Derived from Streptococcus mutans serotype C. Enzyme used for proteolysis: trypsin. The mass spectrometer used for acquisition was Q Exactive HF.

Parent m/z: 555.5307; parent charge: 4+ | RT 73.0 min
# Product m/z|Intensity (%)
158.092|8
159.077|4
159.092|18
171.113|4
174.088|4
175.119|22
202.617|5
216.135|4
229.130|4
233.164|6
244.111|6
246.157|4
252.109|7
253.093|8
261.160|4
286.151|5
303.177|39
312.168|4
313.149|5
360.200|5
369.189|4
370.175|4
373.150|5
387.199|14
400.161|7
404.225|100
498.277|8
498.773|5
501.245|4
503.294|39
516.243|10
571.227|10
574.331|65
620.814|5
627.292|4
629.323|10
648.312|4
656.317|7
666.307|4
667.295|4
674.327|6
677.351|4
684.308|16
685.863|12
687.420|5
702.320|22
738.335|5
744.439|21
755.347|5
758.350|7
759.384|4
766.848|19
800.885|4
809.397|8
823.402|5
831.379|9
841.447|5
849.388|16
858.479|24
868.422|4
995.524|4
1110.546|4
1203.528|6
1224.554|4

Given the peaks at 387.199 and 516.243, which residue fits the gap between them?
Subtraction gives 129.044, which matches the residue mass of glutamate (E) (129.043).

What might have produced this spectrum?
  NSKGEWFLFDHNGIAVTGAR (confidence 99%)

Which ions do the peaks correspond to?
m/z 158.092: y1-NH3
m/z 159.077: TG internal
m/z 159.092: immonium W
m/z 171.113: GI internal
m/z 174.088: a2
m/z 175.119: y1
m/z 202.617: y4++
m/z 216.135: SK internal
m/z 229.130: y2-NH3
m/z 233.164: FL-CO internal
m/z 246.157: y2
m/z 252.109: HN internal
m/z 253.093: DH internal
m/z 261.160: FL internal
m/z 286.151: y3-NH3
m/z 303.177: y3
m/z 312.168: b3-H2O
m/z 313.149: b3-NH3
m/z 369.189: b4-H2O
m/z 370.175: b4-NH3
m/z 373.150: GEW internal
m/z 387.199: b4
m/z 400.161: FDH internal
m/z 404.225: y4
m/z 498.277: y10++
m/z 501.245: KGEW internal
m/z 503.294: y5
m/z 516.243: b5
m/z 574.331: y6
m/z 620.814: y12-NH3++
m/z 629.323: y12++
m/z 674.327: a6
m/z 677.351: y13-NH3++
m/z 684.308: b6-H2O
m/z 685.863: y13++
m/z 687.420: y7
m/z 702.320: b6
m/z 738.335: b12++
m/z 744.439: y8
m/z 766.848: b13++
m/z 823.402: b14++
m/z 831.379: b7-H2O
m/z 841.447: y9-NH3
m/z 849.388: b7
m/z 858.479: y9
m/z 995.524: y10
m/z 1224.554: b10

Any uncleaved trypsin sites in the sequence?
Uncut after K3; total 1.

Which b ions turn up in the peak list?
b4, b5, b6, b7, b10, b12, b13 and b14.

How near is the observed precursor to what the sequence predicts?
A theoretical m/z of 555.5303 puts the error at +0.8 ppm.